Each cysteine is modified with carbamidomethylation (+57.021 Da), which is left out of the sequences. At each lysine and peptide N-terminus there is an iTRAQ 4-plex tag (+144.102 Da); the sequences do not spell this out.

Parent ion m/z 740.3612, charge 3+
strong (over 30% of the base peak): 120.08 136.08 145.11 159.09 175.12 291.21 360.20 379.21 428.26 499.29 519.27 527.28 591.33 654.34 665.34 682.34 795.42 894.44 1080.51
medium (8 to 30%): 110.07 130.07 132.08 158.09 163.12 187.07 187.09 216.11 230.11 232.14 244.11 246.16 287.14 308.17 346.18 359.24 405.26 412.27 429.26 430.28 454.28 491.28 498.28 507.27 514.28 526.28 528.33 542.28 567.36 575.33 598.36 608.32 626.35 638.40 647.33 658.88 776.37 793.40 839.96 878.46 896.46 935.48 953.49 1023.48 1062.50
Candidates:
#1 TICYITGWGETQGTFGAGR | 99%
Mods: only the fixed ones
Elemental formula: C95[13C]3H147N26[15N]O30S
Precursor error: +0.8 ppm
Backbone bonds with an ion: 17 of 18
Neutral mass: 2218.062 Da
Order taken from the database: G16-A17
Fragment annotation: 120.08: immonium F; 136.08: immonium Y; 145.11: whole tag; 158.09: y1-NH3; 159.09: immonium W; 175.12: y1; 187.07: int. GE; 216.11: int. GW-CO; 230.11: int. TQ; 232.14: y2; 244.11: int. GW; 246.16: b1; 287.14: int. TQG; 359.24: b2; 360.20: y4; 491.28: a3; 507.27: y5; 519.27: b3; 608.32: y6; 647.33: y7-H2O; 654.34: a4; 665.34: y7; 682.34: b4; 776.37: y8-NH3; 793.40: y8; 795.42: b5; 878.46: b6-H2O; 894.44: y9; 896.46: b6; 935.48: b7-H2O; 953.49: b7; 1023.48: y10; 1062.50: y11-H2O; 1080.51: y11

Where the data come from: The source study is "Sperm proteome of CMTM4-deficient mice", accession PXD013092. Source species: Mus musculus. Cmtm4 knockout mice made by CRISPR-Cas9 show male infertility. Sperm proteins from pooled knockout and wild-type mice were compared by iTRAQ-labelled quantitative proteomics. The peptides result from digestion with trypsin. Tandem mass spectra were obtained on Q Exactive.